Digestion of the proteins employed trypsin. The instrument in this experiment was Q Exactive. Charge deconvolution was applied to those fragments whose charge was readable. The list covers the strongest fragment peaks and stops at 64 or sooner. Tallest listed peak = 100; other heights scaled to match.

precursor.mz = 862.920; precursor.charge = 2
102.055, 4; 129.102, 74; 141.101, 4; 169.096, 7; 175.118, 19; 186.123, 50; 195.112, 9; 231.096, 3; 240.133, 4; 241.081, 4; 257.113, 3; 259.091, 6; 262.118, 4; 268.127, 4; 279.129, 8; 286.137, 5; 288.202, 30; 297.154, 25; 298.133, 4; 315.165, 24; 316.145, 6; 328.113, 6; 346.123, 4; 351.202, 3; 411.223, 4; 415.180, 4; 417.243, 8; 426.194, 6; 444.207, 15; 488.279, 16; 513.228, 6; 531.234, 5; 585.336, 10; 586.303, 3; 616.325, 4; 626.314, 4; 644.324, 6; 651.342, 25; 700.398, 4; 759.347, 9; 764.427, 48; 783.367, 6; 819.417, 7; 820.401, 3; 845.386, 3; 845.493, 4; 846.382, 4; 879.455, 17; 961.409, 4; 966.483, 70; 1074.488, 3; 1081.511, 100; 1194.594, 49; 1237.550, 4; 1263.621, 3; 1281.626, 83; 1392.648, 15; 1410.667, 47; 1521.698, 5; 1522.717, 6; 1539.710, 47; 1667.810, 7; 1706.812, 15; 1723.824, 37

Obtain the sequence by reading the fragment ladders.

The precursor is at m/z 862.920, its charge is 2+, and its neutral mass is 1723.825 Da.

Series: y; read from: C-terminus; start: water plus a proton (19.018):
y1 175.118: +156.100 = R
y2 288.202: +113.084 = L/I
y3 417.243: +129.041 = E
y4 488.279: +71.036 = A
y5 651.342: +163.063 = Y
y6 764.427: +113.085 = L/I
y7 879.455: +115.028 = D
y8 966.483: +87.028 = S
y9 1081.511: +115.028 = D
y10 1194.594: +113.083 = L/I
y11 1281.626: +87.032 = S
y12 1410.667: +129.041 = E
y13 1539.710: +129.043 = E
y14 1667.810: +128.100 = K
MH+ minus the last y ion: 57.02 = G

The b series goes from the N-terminus, and its starting value is a proton (1.007):
b2 186.123: +185.116 = possibly G + K
b3 315.165: +129.042 = E
b4 444.207: +129.042 = E
b5 531.234: +87.027 = S
b6 644.324: +113.090 = L/I
b7 759.347: +115.023 = D
b8 846.382: +87.035 = S
b9 961.409: +115.027 = D
b10 1074.488: +113.079 = L/I
b11 1237.550: +163.062 = Y

GKEESLDSDLYAELR, calculated mass 1723.826 Da, is the peptide that was matched. The ladders do not distinguish L from I.

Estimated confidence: 99%
Annotation:
102.055 imm. E
169.096 b(2)-NH3
175.118 y(1)
186.123 b(2)
231.096 internal EE-CO
241.081 internal EE-H2O
259.091 internal EE
288.202 y(2)
297.154 b(3)-H2O
315.165 b(3)
328.113 internal EES-H2O
346.123 internal EES
415.180 b(8)-NH3^2+
417.243 y(3)
426.194 b(4)-H2O
444.207 b(4)
488.279 y(4)
513.228 b(5)-H2O
531.234 b(5)
616.325 a(6)
626.314 b(6)-H2O
644.324 b(6)
651.342 y(5)
759.347 b(7)
764.427 y(6)
846.382 b(8)
879.455 y(7)
961.409 b(9)
966.483 y(8)
1074.488 b(10)
1081.511 y(9)
1194.594 y(10)
1237.550 b(11)
1263.621 y(11)-H2O
1281.626 y(11)
1392.648 y(12)-H2O
1410.667 y(12)
1521.698 y(13)-H2O
1539.710 y(13)
1667.810 y(14)